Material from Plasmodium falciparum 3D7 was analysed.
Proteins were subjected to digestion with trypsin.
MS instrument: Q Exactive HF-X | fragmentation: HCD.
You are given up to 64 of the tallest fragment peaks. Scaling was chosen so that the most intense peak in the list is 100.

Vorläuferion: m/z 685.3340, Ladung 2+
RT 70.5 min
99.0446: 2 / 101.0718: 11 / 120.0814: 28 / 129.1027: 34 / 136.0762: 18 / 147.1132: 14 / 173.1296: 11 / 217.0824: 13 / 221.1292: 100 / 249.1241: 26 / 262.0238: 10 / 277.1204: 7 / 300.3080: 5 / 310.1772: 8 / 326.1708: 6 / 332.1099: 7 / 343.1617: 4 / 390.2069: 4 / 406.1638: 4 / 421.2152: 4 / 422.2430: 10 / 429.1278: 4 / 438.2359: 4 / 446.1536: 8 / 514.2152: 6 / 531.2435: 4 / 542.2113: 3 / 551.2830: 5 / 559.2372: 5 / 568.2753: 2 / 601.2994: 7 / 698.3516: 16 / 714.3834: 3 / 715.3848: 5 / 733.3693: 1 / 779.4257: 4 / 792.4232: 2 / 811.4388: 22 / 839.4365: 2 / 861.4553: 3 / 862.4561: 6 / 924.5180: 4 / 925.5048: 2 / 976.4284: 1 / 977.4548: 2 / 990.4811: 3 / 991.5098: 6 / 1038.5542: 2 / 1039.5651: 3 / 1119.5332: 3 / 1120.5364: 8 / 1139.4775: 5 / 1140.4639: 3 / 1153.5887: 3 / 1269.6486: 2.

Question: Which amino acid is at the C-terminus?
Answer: Lysine, K.

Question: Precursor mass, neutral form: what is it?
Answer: It is 1368.653 Da, since (m/z − 1.00728) × 2 gives that value.

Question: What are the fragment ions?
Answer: 147.1132 is y(1) +K; 422.2430 is y(3) +FQ; 551.2830 is y(4) +E; 698.3516 is y(5) +F; 811.4388 is y(6) +I; 924.5180 is y(7) +I; 1038.5542 is y(8) +N; 1153.5887 is y(9) +D; 217.0824 is b(2) +TD; 332.1099 is b(3) +D; 446.1536 is b(4) +N; 559.2372 is b(5) +I; 129.1027 is y(1)-18; 429.1278 is b(4)-17; 542.2113 is b(5)-17; 531.2435 is a(5); 343.1617 is DNI internal; 101.0718 is imm(Q); 120.0814 is imm(F); 1039.5651 is y(8) 13C

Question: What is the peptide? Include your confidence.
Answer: TDDNIIFEFQK
Probability: 99%
Likely interfering peptide: TFEEFLYQYK [z=2] - 249.1241 is b(2); 310.1772 is y(2); 438.2359 is y(3); 601.2994 is y(4); 714.3834 is y(5); 861.4553 is y(6); 1119.5332 is y(8)